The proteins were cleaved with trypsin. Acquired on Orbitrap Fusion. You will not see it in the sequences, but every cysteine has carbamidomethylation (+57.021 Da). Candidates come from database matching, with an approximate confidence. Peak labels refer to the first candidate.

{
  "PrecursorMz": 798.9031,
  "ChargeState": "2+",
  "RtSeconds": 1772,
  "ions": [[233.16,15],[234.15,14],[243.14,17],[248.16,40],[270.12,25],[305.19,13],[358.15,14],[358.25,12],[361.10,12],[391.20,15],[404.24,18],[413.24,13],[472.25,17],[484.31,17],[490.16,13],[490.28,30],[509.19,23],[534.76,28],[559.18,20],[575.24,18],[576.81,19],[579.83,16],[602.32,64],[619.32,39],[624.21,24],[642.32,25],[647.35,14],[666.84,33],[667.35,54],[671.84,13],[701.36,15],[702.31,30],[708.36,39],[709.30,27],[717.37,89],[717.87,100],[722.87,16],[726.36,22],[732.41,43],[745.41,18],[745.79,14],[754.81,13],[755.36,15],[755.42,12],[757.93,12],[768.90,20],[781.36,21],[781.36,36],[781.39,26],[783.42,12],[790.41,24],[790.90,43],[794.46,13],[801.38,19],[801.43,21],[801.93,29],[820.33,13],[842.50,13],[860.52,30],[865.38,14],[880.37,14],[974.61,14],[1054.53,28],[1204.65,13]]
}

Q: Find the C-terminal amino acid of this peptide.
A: The residue is lysine (K).

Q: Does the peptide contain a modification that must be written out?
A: No modification to report.

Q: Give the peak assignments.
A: {"y2 +TK": 248.16, "y4 +LE": 490.28, "y5 +E": 619.32, "y6 +I": 732.41, "y7 +K": 860.52, "y10++ +DDL": 602.32, "y11++ +E": 666.84, "y12++ +T": 717.37, "b4": 509.19, "b5 +D": 624.21, "b7 +LK": 865.38, "y7-H2O": 842.50, "y12-H2O++": 708.36, "precursor-NH3++": 790.41, "int(LKIE)": 484.31, "y12++ iso1": 717.87, "precursor-NH3++ iso1": 790.90}

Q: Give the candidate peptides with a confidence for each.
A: YTEDDLKIELETK
Assignment confidence: very high

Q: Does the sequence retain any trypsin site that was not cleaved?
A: Cleavage did not occur after K7; the total is 1.